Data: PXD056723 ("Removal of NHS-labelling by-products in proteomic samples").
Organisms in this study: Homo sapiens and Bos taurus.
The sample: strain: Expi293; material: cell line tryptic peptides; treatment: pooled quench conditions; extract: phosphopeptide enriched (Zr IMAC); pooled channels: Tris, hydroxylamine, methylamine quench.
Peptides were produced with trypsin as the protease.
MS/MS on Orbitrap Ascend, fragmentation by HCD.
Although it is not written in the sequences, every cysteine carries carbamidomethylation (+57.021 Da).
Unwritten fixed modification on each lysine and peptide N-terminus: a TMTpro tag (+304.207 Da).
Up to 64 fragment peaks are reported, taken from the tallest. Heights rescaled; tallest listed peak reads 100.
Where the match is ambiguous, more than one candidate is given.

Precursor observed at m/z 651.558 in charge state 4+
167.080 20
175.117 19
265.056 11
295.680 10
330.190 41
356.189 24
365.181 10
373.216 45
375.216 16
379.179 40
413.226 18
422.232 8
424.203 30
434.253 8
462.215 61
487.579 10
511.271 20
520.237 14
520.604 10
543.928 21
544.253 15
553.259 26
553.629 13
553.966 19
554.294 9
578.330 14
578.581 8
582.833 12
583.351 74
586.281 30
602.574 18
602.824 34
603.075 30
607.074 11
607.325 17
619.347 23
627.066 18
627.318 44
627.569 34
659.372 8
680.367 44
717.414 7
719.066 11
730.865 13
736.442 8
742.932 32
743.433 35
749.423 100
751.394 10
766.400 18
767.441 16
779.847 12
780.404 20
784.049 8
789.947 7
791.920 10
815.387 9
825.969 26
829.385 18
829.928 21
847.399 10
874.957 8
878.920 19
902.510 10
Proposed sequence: ERS(+79.97)PS(+79.97)PLRGNVVPS(+79.97)PLPTR
Match confidence: firm
Mods: phosphorylation on S3, phosphorylation on S5 and phosphorylation on S14 | Formula: C97[13C]7H179N30[15N]2O39P3 | Monoisotopic mass: 2602.2396 Da | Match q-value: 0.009 | Protein: Calcium-regulated heat-stable protein 1 (CARHSP1, Q9Y2V2) | Species: Homo sapiens
What each peak is: [(175.117, "y1"), (265.056, "internal S(+79.97)P"), (295.680, "b2++"), (330.190, "b3-H3PO4++"), (356.189, "y3-NH3"), (373.216, "y3"), (375.216, "y7-H3PO4++"), (379.179, "b3++"), (424.203, "y7++"), (434.253, "b1"), (462.215, "b5-H3PO4++"), (520.237, "b10+++"), (553.259, "b11+++"), (583.351, "y5"), (586.281, "b12+++"), (627.066, "parent-H3PO4++++"), (627.318, "parent-H3PO4++++ iso1"), (627.569, "parent-H3PO4++++ iso2"), (659.372, "b3-H3PO4"), (730.865, "b10-H3PO4++"), (742.932, "y14-H3PO4++"), (743.433, "y14-H3PO4++ iso1"), (749.423, "y7-H3PO4"), (779.847, "b10++"), (780.404, "b11-H3PO4++"), (791.920, "y14++"), (829.385, "b11++"), (829.928, "b12-H3PO4++"), (847.399, "y7"), (874.957, "y16-H3PO4++"), (878.920, "b12++")]